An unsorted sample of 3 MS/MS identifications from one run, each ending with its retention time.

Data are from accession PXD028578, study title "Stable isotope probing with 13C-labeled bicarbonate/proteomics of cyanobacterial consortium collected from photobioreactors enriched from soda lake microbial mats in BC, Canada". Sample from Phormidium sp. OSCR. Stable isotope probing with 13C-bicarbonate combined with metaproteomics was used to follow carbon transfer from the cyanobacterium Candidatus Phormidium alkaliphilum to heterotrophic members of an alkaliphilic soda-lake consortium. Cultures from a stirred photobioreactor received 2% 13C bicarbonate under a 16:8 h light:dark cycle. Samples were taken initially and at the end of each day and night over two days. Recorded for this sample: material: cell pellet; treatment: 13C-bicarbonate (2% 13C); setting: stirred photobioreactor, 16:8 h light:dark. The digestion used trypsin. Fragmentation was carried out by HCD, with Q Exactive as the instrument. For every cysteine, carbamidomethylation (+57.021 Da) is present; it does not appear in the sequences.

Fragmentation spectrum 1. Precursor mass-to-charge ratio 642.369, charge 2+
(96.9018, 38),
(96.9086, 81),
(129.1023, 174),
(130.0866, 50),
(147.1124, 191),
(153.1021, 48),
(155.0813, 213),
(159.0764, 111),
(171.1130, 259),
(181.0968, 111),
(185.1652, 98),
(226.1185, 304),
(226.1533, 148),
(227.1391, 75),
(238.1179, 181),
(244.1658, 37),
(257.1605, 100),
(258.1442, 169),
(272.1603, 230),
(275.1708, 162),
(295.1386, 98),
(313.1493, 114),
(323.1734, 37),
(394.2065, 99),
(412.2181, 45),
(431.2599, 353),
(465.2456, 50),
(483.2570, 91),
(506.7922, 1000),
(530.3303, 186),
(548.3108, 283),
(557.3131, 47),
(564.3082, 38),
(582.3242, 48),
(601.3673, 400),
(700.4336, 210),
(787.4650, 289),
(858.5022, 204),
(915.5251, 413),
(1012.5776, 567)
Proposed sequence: LGTPGASVAVGVQK
Reliability: 99%
Marked peaks:
129.1023 y(1)-H2O+
130.0866 y(1)-NH3+
147.1124 y(1)+
153.1021 b(2)-H2O+
155.0813 int PG
159.0764 int GT
171.1130 b(2)+
226.1185 int PGA
244.1658 a(3)+
257.1605 y(2)-H2O+
258.1442 y(2)-NH3+
272.1603 b(3)+
275.1708 y(2)+
313.1493 int GTPG
412.2181 int PGASV
431.2599 y(4)+
483.2570 int PGASVA
506.7922 y(11)++
530.3303 y(5)+
548.3108 y(12)-H2O++
557.3131 y(12)++
601.3673 y(6)+
700.4336 y(7)+
787.4650 y(8)+
858.5022 y(9)+
915.5251 y(10)+
1012.5776 y(11)+
Elution time: 92.8 minutes

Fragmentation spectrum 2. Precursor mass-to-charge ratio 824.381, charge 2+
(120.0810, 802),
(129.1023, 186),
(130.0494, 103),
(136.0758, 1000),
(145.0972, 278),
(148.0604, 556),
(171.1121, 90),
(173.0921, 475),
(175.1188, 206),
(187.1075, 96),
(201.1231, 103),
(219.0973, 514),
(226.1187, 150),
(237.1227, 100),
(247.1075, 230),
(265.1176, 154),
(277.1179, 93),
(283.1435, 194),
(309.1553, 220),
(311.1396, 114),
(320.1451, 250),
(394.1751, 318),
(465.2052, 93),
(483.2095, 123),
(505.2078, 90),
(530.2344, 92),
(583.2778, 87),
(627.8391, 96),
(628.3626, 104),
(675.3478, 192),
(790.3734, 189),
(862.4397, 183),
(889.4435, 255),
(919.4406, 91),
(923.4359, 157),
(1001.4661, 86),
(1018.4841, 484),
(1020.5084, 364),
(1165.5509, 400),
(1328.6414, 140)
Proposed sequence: VGNKFEDVEFYTAE
Reliability: 99%
Marked peaks:
120.0810 immonium F
129.1023 a(2)+
130.0494 y(1)-H2O+
136.0758 immonium Y
145.0972 int TA-CO
148.0604 y(1)+
173.0921 int TA
219.0973 y(2)+
237.1227 int YT-CO
247.1075 int YT-H2O
265.1176 int YT
277.1179 int FE
283.1435 int FY-CO
311.1396 int FY
320.1451 y(3)+
483.2095 y(4)+
583.2778 b(10)++
675.3478 b(6)+
790.3734 b(7)+
889.4435 b(8)+
1001.4661 b(9)-NH3+
1018.4841 b(9)+
1165.5509 b(10)+
Elution time: 135.9 minutes

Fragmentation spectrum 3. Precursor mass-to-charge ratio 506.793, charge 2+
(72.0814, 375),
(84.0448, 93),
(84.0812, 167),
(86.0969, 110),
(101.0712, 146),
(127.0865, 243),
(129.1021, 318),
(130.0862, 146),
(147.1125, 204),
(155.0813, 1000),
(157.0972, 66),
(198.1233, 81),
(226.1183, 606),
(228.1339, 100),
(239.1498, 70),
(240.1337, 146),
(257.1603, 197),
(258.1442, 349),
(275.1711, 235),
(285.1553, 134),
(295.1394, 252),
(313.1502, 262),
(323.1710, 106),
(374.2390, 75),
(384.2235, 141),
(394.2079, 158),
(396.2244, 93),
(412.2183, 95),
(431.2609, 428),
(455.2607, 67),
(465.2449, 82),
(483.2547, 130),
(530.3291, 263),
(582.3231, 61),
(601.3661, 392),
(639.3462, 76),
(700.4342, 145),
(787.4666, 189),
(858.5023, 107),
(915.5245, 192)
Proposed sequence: PGASVAVGVQK
Reliability: 99%
Marked peaks:
72.0814 immonium V
84.0448 immonium Q-NH3
84.0812 immonium K-NH3
101.0712 immonium Q
127.0865 a(2)+
129.1021 y(1)-H2O+
130.0862 y(1)-NH3+
147.1125 y(1)+
155.0813 b(2)+
157.0972 int VG
198.1233 a(3)+
226.1183 b(3)+
228.1339 int VQ
257.1603 y(2)-H2O+
258.1442 y(2)-NH3+
275.1711 y(2)+
285.1553 a(4)+
295.1394 b(4)-H2O+
313.1502 b(4)+
374.2390 y(3)+
384.2235 a(5)+
394.2079 b(5)-H2O+
412.2183 b(5)+
431.2609 y(4)+
455.2607 a(6)+
465.2449 b(6)-H2O+
483.2547 b(6)+
530.3291 y(5)+
582.3231 b(7)+
601.3661 y(6)+
639.3462 b(8)+
700.4342 y(7)+
787.4666 y(8)+
858.5023 y(9)+
915.5245 y(10)+
Elution time: 71.4 minutes